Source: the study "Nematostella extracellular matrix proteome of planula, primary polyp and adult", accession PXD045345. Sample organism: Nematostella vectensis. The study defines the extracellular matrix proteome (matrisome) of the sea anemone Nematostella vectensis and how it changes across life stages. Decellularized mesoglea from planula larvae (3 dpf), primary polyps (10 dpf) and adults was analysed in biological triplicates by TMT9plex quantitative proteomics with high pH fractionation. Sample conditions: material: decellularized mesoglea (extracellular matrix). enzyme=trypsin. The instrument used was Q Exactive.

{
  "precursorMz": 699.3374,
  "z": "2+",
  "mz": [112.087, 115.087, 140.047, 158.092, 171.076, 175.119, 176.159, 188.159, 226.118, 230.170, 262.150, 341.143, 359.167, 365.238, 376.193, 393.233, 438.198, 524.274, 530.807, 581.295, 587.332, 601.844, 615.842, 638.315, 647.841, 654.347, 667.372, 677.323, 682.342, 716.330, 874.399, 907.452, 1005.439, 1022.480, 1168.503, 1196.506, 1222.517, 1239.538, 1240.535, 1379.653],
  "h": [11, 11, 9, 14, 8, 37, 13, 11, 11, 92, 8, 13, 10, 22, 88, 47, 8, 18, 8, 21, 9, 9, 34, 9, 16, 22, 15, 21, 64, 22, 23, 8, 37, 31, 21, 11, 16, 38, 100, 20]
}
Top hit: [TMT6plex]-YMGTPQDNSR (confident)
Mods: a TMT 6/10/11-plex tag on the N-terminus
Monoisotopic mass: 1396.6608 Da
Mass error: -0.4 ppm
Bond coverage: 8 of 9
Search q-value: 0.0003
Source protein: Dipeptidyl peptidase 9 (NEMVEDRAFT_v1g161332, A7RPQ4)
Location: 754-763
Fragment assignments: 112.087 Imm-R-NH3, 158.092 y1-NH3+, 175.119 y1+, 226.118 PQ internal, 230.170 tag ion, 262.150 y2+, 341.143 PQD internal, 359.167 y3-NH3+, 365.238 a1+, 376.193 y3+, 393.233 b1+, 524.274 b2+, 581.295 b3+, 654.347 a4+, 682.342 b4+, 716.330 y6+, 874.399 y8+, 907.452 b6+, 1005.439 y9+, 1022.480 b7+